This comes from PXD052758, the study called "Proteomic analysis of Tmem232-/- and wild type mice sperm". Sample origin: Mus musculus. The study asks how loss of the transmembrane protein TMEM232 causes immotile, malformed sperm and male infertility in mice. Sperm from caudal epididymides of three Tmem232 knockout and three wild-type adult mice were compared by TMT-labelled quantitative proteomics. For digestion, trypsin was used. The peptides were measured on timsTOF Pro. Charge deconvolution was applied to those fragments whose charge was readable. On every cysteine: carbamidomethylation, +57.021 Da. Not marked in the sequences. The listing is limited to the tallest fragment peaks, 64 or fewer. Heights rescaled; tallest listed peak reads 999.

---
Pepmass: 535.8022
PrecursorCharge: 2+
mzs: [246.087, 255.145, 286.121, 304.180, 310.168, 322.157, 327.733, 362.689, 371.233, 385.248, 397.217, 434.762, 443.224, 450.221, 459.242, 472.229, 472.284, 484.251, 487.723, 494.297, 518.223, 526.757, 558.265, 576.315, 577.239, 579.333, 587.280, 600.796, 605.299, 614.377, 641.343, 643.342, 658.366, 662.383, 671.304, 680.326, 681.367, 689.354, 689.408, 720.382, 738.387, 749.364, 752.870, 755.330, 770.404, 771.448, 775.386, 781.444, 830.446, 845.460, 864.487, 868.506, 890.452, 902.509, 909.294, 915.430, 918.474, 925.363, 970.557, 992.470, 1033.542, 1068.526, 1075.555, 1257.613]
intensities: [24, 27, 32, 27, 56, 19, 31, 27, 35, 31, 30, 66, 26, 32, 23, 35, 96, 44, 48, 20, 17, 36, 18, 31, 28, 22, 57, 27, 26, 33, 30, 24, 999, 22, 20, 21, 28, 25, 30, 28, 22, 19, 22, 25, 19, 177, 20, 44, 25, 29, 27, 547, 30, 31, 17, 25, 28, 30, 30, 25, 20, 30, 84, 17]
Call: TTPIWSIPR - very strong
Calculated mass: 1069.5920 Da | Precursor mass error: -2.0 ppm | Matched intensity: 56% | Bonds covered: 5 of 8 | Protein match: Sperm microtubule associated protein 2 (Spmap2, Q9JMB1) | Residues: 205-213 | Organism: Mus musculus | Measured neutral mass: 1069.590 Da
Ion assignments: 658.366 -> y5, 868.506 -> y7, 771.448 -> y6, 472.284 -> y4, 434.762 -> y7^2, 484.251 -> internal-PIWS, 385.248 -> y3, 641.343 -> y5-NH3, 255.145 -> y2-NH3